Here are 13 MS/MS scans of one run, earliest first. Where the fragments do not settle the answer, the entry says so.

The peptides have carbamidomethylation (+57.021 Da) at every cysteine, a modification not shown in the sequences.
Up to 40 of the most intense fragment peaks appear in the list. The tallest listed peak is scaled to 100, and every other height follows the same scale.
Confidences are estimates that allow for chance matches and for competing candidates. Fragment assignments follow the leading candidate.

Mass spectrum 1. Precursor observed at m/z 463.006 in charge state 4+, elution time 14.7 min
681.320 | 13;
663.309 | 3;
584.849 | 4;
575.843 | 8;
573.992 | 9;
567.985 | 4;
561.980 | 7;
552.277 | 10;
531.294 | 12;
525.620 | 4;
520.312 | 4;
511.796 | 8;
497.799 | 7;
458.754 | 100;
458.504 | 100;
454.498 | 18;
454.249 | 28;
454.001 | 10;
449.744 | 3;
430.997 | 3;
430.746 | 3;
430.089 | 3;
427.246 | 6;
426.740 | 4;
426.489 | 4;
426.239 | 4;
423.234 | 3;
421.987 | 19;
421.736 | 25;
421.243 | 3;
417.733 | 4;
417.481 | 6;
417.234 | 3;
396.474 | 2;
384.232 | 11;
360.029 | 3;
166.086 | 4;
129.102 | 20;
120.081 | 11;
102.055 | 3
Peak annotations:
102.06	a1
120.08	immonium F
166.09	y1
423.23	y3
430.75	y14++++
431.00	y14++++ iso1
458.50	parent-H2O++++
458.75	parent-NH3++++
511.80	b9-H2O++
531.29	y13+++
552.28	y4
561.98	b14+++
573.99	y14+++
575.84	b10-H2O++
584.85	b10++
663.31	y5-H2O
681.32	y5
Candidate sequences:
1) EKSRAIRQAKEERTF - probable, 90%
Formula: C78H133N27O25 | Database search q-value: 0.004 | Species: Homo sapiens | Neutral mass: 1847.995 Da | Stretches of unproven order: S3-K10, R13-T14

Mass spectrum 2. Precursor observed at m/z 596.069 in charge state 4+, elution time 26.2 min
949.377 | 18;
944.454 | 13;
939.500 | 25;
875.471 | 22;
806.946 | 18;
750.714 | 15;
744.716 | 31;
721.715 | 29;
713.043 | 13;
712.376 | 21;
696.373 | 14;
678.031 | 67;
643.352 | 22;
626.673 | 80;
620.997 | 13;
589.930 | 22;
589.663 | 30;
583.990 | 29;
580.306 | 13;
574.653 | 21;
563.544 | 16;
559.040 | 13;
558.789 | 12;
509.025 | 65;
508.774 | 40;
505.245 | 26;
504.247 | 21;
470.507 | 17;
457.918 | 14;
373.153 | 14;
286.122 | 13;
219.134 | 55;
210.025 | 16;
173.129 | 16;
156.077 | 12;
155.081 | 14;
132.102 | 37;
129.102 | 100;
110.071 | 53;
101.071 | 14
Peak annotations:
101.07	immonium Q
110.07	immonium H
132.10	y1
155.08	int. PG
219.13	y2
286.12	int. PGM
373.15	int. PGMS
457.92	b11+++
504.25	y5
580.31	y16+++
583.99	b15+++
626.67	b16+++
643.35	b5
678.03	b18+++
721.72	b19+++
750.71	b20+++
806.95	b14++
875.47	b15++
939.50	b16++
Candidate sequences:
1) RKDKDKKNRSDIGAHQPGMSL - probable, 90%
Formula: C98H169N35O32S | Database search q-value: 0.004 | Species: Homo sapiens | Neutral mass: 2380.247 Da | Stretches of unproven order: R1-D5, K6-D11, I12-A14, P17-G18

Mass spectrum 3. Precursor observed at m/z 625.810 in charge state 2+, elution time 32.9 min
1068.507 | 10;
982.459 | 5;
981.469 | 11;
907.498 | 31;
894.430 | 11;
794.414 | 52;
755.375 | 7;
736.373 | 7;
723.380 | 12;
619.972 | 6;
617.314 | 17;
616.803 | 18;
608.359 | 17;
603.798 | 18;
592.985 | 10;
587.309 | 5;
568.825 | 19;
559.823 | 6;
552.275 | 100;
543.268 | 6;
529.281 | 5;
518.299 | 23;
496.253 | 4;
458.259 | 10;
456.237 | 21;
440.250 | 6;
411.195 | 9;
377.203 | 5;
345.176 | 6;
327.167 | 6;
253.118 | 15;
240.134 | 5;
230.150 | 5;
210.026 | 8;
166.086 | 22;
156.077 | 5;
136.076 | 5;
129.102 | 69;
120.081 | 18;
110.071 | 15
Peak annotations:
120.08	immonium F
166.09	y1
253.12	y2
377.20	b6++
456.24	b8++
496.25	b4
543.27	b10++
616.80	parent-H2O++
736.37	b6-NH3
755.38	y7
894.43	b8-NH3
981.47	b9-NH3
1068.51	b10-NH3
Candidate sequences:
1) [Gln->pyro-Glu]-QVERTRTGSSF - probable, 95%
Formula: C52H83N17O19 | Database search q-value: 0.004 | Species: Homo sapiens | Neutral mass: 1249.605 Da | Stretches of unproven order: Q1-R4, T5-R6, T7-G8

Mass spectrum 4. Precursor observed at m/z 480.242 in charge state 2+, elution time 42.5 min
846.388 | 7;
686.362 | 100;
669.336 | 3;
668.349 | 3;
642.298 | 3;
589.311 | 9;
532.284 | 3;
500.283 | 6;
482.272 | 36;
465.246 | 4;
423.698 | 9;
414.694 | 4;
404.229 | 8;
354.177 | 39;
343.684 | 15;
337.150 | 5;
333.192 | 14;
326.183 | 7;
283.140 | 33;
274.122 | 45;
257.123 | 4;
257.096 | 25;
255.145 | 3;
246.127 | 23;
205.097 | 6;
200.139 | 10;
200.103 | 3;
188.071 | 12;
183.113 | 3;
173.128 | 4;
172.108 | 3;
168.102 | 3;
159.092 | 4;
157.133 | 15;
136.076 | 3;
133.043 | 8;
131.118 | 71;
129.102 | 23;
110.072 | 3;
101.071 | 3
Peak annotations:
101.07	immonium Q
133.04	immonium C(cam)
159.09	immonium W
172.11	int. QA-CO
200.10	int. QA
200.14	int. AK
205.10	y1
246.13	a2
257.12	int. GQA
274.12	b2
283.14	int. PGQ
333.19	y2
343.68	y6++
354.18	int. PGQA
404.23	y3
423.70	y7++
482.27	int. PGQAK
532.28	y4
589.31	y5
669.34	y6-NH3
686.36	y6
846.39	y7
Candidate sequences:
1) ICPGQAKW - confident, 99%
Formula: C43H66N12O11S | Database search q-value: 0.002 | Species: Homo sapiens | Neutral mass: 958.469 Da | Stretches of unproven order: none

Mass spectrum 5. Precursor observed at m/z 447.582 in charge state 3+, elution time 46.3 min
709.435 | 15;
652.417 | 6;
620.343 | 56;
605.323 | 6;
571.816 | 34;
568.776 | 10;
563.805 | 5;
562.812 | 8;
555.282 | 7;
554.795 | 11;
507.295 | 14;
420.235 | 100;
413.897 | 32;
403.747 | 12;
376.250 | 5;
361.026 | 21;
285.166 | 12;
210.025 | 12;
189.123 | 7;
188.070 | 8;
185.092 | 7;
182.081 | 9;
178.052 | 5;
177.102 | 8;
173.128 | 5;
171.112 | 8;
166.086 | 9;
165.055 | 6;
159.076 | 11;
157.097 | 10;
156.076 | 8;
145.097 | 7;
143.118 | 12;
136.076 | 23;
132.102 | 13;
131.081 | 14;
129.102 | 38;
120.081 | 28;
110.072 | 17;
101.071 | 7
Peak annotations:
132.10	y1
171.11	a2
189.12	y2
285.17	int. RAG
413.90	y12+++
507.30	y10++
562.81	y11-H2O++
571.82	y11++
605.32	b12++
620.34	y12++
Candidate sequences:
1) TPEERAARAGLGL - probable, 90%
Formula: C56H97N19O19 | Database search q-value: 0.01 | Species: Homo sapiens | Neutral mass: 1339.724 Da | Stretches of unproven order: E4-L11

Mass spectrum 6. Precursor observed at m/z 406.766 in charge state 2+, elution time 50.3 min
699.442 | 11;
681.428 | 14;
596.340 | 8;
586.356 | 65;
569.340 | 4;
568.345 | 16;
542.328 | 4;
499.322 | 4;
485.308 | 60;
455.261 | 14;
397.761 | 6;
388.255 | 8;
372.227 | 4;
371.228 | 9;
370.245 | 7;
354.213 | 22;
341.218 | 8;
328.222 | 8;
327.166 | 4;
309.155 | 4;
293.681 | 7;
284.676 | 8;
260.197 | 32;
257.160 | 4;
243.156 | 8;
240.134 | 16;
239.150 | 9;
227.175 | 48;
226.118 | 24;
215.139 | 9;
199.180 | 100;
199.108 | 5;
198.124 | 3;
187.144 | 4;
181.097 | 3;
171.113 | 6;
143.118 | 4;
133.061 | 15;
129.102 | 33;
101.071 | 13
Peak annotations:
101.07	immonium Q
171.11	int. TP-CO
181.10	int. TP-H2O
187.14	int. LT-CO
198.12	int. PQ-CO
199.11	int. TP
199.18	a2
215.14	int. LT
226.12	int. PQ
227.18	b2
243.16	y4++
257.16	int. QK
260.20	y2
284.68	y5-H2O++
293.68	y5++
309.16	int. TPQ-H2O
327.17	int. TPQ
328.22	b3
341.22	b6++
354.21	int. PQK
370.25	y3-H2O
371.23	y3-NH3
388.26	y3
397.76	parent-H2O++
455.26	int. TPQK
485.31	y4
568.35	y5-H2O
586.36	y5
681.43	b6
699.44	y6
Candidate sequences:
1) ILTPQKL - probable, 90%
Formula: C38H69N9O10 | Neutral mass: 811.517 Da | Stretches of unproven order: none

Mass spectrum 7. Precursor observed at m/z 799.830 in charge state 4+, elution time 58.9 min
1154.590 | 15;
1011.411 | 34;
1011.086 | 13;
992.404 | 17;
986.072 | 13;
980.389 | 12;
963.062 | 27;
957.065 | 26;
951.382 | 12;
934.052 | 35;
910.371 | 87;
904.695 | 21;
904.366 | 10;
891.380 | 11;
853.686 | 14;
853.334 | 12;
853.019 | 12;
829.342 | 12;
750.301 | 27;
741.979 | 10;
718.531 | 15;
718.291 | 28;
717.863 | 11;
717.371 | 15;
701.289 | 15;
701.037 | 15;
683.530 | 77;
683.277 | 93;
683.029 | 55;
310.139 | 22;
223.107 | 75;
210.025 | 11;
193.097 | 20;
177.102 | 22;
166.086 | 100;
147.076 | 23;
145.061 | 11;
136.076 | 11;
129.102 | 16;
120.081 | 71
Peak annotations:
120.08	immonium F
136.08	immonium Y
145.06	int. SG
166.09	y1
193.10	a2
223.11	y2
310.14	y3
750.30	b13++
829.34	b24+++
853.02	b25+++
910.37	b27+++
934.05	b28+++
963.06	b29+++
1011.09	b31+++
Candidate sequences:
1) GYGNDGFDDRMRDGRGMGGHGYGGAGDASSGF - probable, 90%
Formula: C130H186N44O48S2 | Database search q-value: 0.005 | Species: Homo sapiens | Neutral mass: 3195.291 Da | Stretches of unproven order: G1-D13, G14-G24, G26-D27

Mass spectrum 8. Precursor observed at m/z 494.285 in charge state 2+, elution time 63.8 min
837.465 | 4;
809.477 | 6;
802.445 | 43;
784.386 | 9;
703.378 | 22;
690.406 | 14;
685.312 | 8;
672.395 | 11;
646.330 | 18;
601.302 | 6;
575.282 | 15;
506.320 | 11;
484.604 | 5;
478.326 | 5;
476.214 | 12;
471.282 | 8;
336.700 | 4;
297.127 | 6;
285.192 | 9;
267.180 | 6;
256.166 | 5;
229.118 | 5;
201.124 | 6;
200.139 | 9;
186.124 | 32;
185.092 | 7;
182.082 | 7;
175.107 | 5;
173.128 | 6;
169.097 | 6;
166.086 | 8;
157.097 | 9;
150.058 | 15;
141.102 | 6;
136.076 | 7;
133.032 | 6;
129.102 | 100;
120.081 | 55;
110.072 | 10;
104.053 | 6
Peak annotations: no assignments
Candidate sequences: not identified
Neutral mass: 986.555 Da

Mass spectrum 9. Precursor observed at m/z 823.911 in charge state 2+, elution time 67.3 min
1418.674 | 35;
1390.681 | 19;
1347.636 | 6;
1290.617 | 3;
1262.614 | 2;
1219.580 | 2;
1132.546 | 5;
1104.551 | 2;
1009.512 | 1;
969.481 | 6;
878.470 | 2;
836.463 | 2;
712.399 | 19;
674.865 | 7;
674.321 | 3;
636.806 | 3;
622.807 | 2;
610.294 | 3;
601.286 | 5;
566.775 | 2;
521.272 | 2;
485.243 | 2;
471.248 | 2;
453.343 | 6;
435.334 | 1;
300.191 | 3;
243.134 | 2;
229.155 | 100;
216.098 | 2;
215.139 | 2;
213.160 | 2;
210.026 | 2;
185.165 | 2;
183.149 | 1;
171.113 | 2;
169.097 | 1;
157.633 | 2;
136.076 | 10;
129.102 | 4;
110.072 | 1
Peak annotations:
136.08	immonium Y
169.10	int. AP
185.17	a2
213.16	b2
216.10	int. SAG
229.16	y2
300.19	y3
485.24	b8++
566.78	b9++
601.29	b10-H2O++
610.29	b10++
636.81	b11-H2O++
674.32	b12++
712.40	b6
969.48	b8
1104.55	a9
1132.55	b9
1219.58	b10
1262.61	a11
1290.62	b11
1347.64	b12
1390.68	a13
1418.67	b13
Candidate sequences:
1) VIVREDPCYSAGAPL - probable, 90%
Formula: C72H115N19O23S | Neutral mass: 1645.807 Da | Stretches of unproven order: V1-I2, V3-D6, P7-C8, P14-L15

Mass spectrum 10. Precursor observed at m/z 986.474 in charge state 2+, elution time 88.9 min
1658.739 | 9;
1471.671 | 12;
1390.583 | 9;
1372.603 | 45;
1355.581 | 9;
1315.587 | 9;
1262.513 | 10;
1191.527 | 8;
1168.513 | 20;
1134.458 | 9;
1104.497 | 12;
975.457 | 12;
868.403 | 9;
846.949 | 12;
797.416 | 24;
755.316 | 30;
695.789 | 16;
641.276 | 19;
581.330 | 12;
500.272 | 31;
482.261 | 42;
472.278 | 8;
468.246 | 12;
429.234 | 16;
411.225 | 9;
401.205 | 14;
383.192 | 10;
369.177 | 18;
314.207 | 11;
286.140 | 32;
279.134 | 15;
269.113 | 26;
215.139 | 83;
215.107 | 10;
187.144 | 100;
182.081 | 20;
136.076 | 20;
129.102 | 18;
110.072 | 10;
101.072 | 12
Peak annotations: no assignments
Candidate sequences: no confident match
Neutral mass: 1970.933 Da

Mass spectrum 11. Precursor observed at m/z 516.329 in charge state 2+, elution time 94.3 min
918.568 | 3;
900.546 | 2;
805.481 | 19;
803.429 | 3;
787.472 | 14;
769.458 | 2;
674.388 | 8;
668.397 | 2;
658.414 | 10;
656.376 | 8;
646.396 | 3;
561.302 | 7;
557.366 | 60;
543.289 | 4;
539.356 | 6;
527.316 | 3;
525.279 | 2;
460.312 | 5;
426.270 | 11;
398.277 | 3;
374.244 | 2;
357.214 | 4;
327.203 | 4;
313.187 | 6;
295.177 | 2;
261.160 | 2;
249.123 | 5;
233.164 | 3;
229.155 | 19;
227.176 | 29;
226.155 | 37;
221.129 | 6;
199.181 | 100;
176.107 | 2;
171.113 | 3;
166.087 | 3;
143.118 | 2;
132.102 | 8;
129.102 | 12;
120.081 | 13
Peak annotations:
120.08	immonium F
132.10	y1
199.18	a2
221.13	int. FT-CO
226.16	int. PK
227.18	b2
233.16	int. IF-CO
249.12	int. FT
261.16	int. IF
295.18	int. PKS-H2O
313.19	int. PKS
327.20	int. TPK
374.24	b3
426.27	int. PKSL
460.31	y4
539.36	y5-H2O
557.37	y5
658.41	y6
769.46	b7-H2O
787.47	b7
805.48	y7
918.57	y8
Candidate sequences:
1) IIFTPKSLL - confident, 99%
Formula: C51H86N10O12 | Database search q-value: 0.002 | Neutral mass: 1030.643 Da | Stretches of unproven order: K6-S7

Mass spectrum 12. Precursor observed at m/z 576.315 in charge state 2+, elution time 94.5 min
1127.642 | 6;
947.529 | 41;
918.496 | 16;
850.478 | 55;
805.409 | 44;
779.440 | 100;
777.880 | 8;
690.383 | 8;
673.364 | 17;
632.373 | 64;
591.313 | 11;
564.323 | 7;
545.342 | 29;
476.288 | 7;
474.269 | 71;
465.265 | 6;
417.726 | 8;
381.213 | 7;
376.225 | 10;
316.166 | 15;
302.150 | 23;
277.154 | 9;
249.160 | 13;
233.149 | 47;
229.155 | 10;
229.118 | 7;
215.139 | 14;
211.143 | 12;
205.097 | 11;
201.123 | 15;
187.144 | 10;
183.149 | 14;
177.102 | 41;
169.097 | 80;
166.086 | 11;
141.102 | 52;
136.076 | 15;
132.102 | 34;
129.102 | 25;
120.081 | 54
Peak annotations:
120.08	immonium F
132.10	y1
141.10	int. PA-CO
169.10	int. PA
177.10	a2
201.12	int. IS
205.10	b2
302.15	b3
316.17	int. FPA
465.27	y9-H2O++
474.27	y9++
545.34	y5
632.37	y6
779.44	y7
850.48	y8
947.53	y9
Candidate sequences:
1) GFPAFSGISRL - confident, 99%
Formula: C54H82N14O14 | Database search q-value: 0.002 | Species: Homo sapiens | Neutral mass: 1150.615 Da | Stretches of unproven order: G1-F2, G7-R10
Probable co-eluting peptide: KAYLDVDITL (2+, m/z 575.82): y2 233.15, b4 476.29, b5 591.31, b6 690.38, b7 805.41, b8 918.50

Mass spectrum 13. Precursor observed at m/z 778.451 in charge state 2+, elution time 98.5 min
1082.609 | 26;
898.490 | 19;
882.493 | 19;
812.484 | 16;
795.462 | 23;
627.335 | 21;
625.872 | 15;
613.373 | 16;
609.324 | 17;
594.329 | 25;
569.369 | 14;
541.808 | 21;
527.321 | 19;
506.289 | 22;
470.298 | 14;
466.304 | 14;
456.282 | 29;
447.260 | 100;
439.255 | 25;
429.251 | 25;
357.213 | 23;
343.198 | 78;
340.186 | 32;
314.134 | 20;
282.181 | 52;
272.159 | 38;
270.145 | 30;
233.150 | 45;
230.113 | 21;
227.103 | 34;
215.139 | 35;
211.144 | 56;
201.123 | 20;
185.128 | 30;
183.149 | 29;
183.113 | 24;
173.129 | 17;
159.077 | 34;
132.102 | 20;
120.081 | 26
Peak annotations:
132.10	y1
173.13	a2
183.11	b2-H2O
201.12	b2
215.14	y2-H2O
230.11	int. AGT
233.15	y2
270.15	b3-H2O
272.16	y3-H2O
314.13	int. SPE
340.19	int. PEI
343.20	y4-H2O
357.21	int. TALA
439.26	int. PEIV
456.28	y5-H2O
527.32	y6-H2O
609.32	b6-H2O
627.34	b6
812.48	y9-H2O
898.49	b9
1082.61	b11
Candidate sequences:
1) VTSPEIVTALAIAGTL - probable, 90%
Formula: C70H122N16O23 | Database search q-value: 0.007 | Species: Homo sapiens | Neutral mass: 1554.887 Da | Stretches of unproven order: V1-T2, S3-I6, V7-A9, L10-A11, I12-G14

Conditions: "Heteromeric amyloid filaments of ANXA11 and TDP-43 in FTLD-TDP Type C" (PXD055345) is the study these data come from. Sample from Homo sapiens. Sample details: material: prefrontal cortex, sarkosyl-insoluble filament extract; clinical group: FTLD-TDP type C; extract: sarkosyl-insoluble, chymotrypsin digest; fraction: 3. Protein cleavage by chymotrypsin. Precursors were fragmented using HCD; instrument: Q Exactive Plus.